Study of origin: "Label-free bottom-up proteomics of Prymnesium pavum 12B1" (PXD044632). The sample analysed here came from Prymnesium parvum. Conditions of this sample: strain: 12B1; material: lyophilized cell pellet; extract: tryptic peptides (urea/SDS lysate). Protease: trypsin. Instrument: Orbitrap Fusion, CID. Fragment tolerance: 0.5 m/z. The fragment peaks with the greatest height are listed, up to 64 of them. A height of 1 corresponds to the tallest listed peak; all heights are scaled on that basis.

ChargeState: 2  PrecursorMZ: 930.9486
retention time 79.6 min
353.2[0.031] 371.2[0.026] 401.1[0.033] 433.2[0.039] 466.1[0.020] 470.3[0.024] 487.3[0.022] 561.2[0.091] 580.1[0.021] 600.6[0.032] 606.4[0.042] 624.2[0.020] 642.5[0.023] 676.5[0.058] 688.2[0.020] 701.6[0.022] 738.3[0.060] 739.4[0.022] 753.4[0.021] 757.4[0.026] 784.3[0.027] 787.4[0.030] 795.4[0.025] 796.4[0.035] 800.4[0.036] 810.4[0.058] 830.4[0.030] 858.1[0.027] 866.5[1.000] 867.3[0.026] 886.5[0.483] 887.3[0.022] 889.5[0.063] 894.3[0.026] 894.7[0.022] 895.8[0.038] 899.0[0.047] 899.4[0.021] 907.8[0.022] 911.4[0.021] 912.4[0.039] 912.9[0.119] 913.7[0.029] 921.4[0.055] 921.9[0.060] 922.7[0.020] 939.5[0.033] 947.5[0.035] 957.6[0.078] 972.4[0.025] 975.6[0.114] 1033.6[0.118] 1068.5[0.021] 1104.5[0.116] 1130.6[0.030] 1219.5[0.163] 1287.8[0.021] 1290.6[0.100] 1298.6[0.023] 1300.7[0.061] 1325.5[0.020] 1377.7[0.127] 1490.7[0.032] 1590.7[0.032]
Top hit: IGVTLSADAM(ox)PLDQEER, 99%
Elemental formula: C77H129N21O30S | Explained intensity: 44% | Protein: Mg-protoporphyrin IX chelatase (AB1Y20_000090, A0AB34K4W5) | Location: 288-304 | Taxon: Prymnesium parvum | Measured neutral mass: 1859.883 Da
What each peak is:
353.2[0.031][b4-H2O] 371.2[0.026][b4] 401.1[0.033][?] 433.2[0.039][y3] 466.1[0.020][?] 470.3[0.024][?] 487.3[0.022][?] 561.2[0.091][y4] 580.1[0.021][?] 600.6[0.032][?] 606.4[0.042][?] 624.2[0.020][?] 642.5[0.023][b7] 676.5[0.058][y5] 688.2[0.020][?] 701.6[0.022][?] 738.3[0.060][?] 739.4[0.022][?] 753.4[0.021][?] 757.4[0.026][b8] 784.3[0.027][?] 787.4[0.030][?] 795.4[0.025][?] 796.4[0.035][y14^2] 800.4[0.036][?] 810.4[0.058][b9-H2O] 830.4[0.030][?] 858.1[0.027][?] 866.5[1.000][?] 867.3[0.026][?] 886.5[0.483][y7] 887.3[0.022][y7+i] 889.5[0.063][?] 894.3[0.026][?] 894.7[0.022][?] 895.8[0.038][?] 899.0[0.047][?] 899.4[0.021][?] 907.8[0.022][?] 911.4[0.021][?] 912.4[0.039][?] 912.9[0.119][?] 913.7[0.029][?] 921.4[0.055][?] 921.9[0.060][?] 922.7[0.020][?] 939.5[0.033][?] 947.5[0.035][a10] 957.6[0.078][b10-H2O] 972.4[0.025][?] 975.6[0.114][b10] 1033.6[0.118][y8] 1068.5[0.021][?] 1104.5[0.116][y9] 1130.6[0.030][?] 1219.5[0.163][y10] 1287.8[0.021][?] 1290.6[0.100][y11] 1298.6[0.023][?] 1300.7[0.061][b13] 1325.5[0.020][?] 1377.7[0.127][y12] 1490.7[0.032][y13] 1590.7[0.032][?]